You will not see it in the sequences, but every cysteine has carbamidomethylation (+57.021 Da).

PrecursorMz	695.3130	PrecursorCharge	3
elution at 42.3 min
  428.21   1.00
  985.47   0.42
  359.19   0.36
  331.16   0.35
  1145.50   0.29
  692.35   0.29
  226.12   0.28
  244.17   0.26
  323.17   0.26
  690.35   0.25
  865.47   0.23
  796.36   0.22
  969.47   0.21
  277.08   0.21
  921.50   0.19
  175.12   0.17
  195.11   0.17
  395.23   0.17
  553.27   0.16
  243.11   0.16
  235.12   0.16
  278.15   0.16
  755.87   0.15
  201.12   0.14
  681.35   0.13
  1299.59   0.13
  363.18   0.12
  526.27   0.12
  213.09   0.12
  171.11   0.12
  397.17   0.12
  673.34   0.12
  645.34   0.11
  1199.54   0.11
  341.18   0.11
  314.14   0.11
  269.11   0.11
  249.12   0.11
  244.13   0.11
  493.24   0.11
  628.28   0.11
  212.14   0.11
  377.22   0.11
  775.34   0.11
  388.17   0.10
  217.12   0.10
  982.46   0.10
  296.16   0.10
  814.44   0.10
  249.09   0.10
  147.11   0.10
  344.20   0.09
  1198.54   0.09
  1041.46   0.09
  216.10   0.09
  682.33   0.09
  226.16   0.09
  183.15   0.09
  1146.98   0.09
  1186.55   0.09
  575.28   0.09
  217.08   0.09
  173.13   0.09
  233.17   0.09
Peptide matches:
1) M(+15.99)ETFLFTSESVNEGHPDK	high
Molecular formula: C90H134N22O33S | Calculated mass: 2082.9204 Da | Error: -1.6 ppm | Intensity explained: 20% | Bond coverage: 9 of 17 | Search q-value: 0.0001
Fragment ions:
147.11 y1
213.09 b2-CH4SO
244.13 y2-H2O
249.09 a2
277.08 b2
314.14 b3-CH4SO
341.18 y3-H2O
359.19 y3
553.27 y5
682.33 y6
796.36 y7
982.46 y9
1198.54 y11
1199.54 y11 M+1
1299.59 y12

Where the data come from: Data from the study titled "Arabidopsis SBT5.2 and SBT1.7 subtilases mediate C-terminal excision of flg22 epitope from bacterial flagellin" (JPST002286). Experimental condition: organism: Arabidopsis thaliana; strain: Columbia; material: submerged culture medium; genotype: wild type; medium: B5 liquid medium with 1% sucrose; extract: Lys-C/trypsin digest. The sample was digested using trypsin. Recorded with HCD fragmentation (instrument: Q Exactive).